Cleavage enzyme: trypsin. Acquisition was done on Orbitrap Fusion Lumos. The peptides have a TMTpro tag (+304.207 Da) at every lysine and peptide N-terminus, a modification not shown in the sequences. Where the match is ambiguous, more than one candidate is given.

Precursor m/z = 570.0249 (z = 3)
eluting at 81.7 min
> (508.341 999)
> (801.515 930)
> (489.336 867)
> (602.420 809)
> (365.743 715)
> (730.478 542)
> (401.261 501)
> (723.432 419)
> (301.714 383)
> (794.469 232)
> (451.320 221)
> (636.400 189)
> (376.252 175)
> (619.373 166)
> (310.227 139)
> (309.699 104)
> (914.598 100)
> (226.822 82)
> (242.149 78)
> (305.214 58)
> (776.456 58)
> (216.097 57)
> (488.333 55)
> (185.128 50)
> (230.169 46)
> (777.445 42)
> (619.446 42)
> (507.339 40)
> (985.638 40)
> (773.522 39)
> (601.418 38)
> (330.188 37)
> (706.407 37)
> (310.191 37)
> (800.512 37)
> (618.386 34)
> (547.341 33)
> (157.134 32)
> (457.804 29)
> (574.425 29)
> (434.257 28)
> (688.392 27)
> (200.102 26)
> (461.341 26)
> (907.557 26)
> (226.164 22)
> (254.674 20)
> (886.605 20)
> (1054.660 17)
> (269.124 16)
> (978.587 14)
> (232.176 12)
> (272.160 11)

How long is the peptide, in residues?
11 residues in total.

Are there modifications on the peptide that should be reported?
Negative.

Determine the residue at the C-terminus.
Lysine (K).

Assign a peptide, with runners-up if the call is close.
{"ALLQALASQGK": "99%"}

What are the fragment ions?
508.341 y2, 801.515 b5, 489.336 b2, 602.420 b3, 730.478 b4, 723.432 y4, 794.469 y5, 451.320 y1, 636.400 y3, 376.252 b1, 619.373 y3-NH3, 914.598 b6, 242.149 LQ internal, 305.214 cleaved tag, 776.456 y5-H2O, 216.097 SQ internal, 185.128 AL internal, 777.445 y5-NH3, 985.638 b7, 773.522 a5, 706.407 y4-NH3, 310.191 y3-NH3²⁺, 618.386 y3-H2O, 157.134 AL-CO internal, 574.425 a3, 200.102 QA internal, 461.341 a2, 907.557 y6, 226.164 y1²⁺, 254.674 y2²⁺, 886.605 a6, 1054.660 b8-H2O, 978.587 y7, 272.160 LAS internal

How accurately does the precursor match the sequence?
The mass error is -0.7 ppm, as the calculated m/z is 570.0253.

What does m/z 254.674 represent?
At m/z 254.674: y2²⁺, corresponding to the last 2 residues (GK), charge 2+.

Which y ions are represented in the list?
y1, y2, y3, y4, y5, y6 and y7.

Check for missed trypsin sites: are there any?
No site was missed.